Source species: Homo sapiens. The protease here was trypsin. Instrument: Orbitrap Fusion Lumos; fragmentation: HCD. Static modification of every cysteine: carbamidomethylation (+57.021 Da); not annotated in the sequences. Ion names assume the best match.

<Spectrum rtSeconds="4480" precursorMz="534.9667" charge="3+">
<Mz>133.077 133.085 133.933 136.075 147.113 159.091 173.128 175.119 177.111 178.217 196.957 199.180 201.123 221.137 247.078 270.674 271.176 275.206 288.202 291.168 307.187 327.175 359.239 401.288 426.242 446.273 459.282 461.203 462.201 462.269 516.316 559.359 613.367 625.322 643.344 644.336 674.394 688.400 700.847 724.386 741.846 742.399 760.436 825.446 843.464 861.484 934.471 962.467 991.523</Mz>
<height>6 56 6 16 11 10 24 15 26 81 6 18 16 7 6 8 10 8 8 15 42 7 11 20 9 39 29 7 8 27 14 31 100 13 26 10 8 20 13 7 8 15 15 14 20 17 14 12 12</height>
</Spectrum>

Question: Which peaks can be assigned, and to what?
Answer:
175.119: y1
288.202: y2
401.288: y3
516.316: y4
613.367: y5
307.187: y5++
760.436: y6
861.484: y7
643.344: b5
843.464: b7
271.176: y2-NH3
825.446: b7-H2O
461.203: int TFPD

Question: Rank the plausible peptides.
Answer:
- K(gg)ELSAVTFPDIIR, 0.99